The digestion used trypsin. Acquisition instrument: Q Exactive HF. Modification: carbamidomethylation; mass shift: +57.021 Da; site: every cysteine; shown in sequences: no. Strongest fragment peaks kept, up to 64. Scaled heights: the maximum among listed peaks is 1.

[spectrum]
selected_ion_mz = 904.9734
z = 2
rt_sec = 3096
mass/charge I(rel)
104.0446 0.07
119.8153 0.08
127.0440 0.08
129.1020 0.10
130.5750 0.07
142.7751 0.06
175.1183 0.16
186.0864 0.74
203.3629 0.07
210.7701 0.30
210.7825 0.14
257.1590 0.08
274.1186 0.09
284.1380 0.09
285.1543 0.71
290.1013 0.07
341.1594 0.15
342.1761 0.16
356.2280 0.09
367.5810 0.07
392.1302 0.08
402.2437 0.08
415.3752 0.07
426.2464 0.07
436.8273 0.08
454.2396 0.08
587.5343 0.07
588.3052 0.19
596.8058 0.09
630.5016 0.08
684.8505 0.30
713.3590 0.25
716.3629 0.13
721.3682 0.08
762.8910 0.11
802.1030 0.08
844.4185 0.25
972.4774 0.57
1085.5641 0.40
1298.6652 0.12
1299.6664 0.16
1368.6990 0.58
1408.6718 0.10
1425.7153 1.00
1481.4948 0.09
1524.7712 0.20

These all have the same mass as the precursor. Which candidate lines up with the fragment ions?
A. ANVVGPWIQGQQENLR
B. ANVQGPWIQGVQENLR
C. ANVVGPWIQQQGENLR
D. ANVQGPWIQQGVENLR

Option C.

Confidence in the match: 99%
Fragment annotation:
1425.72,y12
186.09,b2
285.15,b3
1368.70,y11
972.48,y8
1085.56,y9
684.85,y11²⁺
713.36,y12²⁺
844.42,y7
1524.77,y13
588.31,y5
175.12,y1
341.16,int GPW
716.36,y6
762.89,y13²⁺
1408.67,y12-NH3
284.14,int PW
402.24,y3
454.24,int GPWI
257.16,a3